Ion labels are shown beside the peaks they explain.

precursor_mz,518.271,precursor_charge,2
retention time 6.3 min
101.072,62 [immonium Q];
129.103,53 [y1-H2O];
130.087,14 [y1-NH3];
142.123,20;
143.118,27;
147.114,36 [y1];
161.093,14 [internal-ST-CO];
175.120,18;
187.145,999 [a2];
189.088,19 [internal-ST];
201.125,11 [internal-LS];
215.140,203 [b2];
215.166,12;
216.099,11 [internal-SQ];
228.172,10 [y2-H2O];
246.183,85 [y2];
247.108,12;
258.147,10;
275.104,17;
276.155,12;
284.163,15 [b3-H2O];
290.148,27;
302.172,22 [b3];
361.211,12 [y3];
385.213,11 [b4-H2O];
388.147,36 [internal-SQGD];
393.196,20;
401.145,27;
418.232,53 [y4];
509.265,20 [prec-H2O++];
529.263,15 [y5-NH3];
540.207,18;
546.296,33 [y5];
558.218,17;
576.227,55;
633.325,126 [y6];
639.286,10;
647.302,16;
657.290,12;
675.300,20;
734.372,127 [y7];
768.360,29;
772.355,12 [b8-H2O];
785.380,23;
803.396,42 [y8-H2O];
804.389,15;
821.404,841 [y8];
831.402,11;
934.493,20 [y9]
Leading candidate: TLSTSQGDVK - 99%
Formula: C42H74N12O18 | Calculated mass: 1034.5244 Da | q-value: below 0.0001 | Neutral mass: 1034.527 Da | Residues whose order the peaks leave open: none

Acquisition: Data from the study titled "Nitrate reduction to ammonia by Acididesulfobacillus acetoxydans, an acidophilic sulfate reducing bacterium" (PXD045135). organism=Acididesulfobacillus acetoxydans. Recorded for this sample: strain: DSM 29876; material: cells; medium: anoxic basal medium with glycerol and yeast extract; time: mid-exponential phase; treatment: nitrate as electron acceptor (20 mM nitrate). The digestion used trypsin. For these measurements the instrument was Orbitrap Exploris 480 and fragmentation was done by HCD.